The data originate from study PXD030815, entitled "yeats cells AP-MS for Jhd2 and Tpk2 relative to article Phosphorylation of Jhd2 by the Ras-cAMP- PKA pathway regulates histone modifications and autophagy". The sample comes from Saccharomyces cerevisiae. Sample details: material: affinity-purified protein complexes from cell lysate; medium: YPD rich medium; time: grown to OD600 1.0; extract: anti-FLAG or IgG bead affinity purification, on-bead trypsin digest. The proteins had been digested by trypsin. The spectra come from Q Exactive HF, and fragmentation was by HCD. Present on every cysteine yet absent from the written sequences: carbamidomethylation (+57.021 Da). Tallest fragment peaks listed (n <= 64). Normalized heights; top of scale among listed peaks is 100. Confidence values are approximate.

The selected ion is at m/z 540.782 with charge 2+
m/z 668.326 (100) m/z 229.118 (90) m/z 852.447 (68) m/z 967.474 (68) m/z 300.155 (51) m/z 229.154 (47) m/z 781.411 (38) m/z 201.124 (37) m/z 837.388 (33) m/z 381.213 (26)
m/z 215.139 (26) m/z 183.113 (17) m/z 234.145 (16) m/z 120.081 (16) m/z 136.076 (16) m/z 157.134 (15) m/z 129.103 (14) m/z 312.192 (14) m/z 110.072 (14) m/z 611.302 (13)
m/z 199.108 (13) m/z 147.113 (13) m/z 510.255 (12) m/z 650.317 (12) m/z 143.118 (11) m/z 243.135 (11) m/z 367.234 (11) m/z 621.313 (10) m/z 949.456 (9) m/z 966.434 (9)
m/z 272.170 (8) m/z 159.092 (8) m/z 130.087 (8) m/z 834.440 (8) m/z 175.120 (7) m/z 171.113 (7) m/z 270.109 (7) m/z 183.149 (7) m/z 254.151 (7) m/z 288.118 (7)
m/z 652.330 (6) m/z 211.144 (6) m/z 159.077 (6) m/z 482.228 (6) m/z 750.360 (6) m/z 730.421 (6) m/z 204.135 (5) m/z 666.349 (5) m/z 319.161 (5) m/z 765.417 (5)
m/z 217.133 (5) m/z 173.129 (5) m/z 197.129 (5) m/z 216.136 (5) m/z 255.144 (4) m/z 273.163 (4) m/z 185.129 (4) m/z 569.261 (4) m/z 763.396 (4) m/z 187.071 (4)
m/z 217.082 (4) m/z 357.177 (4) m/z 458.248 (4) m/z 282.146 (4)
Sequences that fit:
1) IDALGTEFSK: 99%
Modified residues: none; Monoisotopic mass: 1079.5499 Da; Matched intensity: 66%; Neutral mass: 1079.549 Da; Residues the ladder does not order: none
Annotation:
  120.081 immonium F
  129.103 y1-H2O
  130.087 y1-NH3
  143.118 int. LG-CO
  147.113 y1
  157.134 int. AL-CO
  159.077 int. GT
  171.113 int. LG
  185.129 int. AL
  187.071 int. DA
  201.124 a2
  216.136 y2-H2O
  229.118 b2
  234.145 y2
  270.109 int. GTE-H2O
  282.146 b3-H2O
  288.118 int. GTE
  300.155 b3
  357.177 int. DALG
  381.213 y3
  510.255 y4
  611.302 y5
  650.317 y6-H2O
  668.326 y6
  763.396 y7-H2O
  781.411 y7
  834.440 y8-H2O
  852.447 y8
  949.456 y9-H2O
  967.474 y9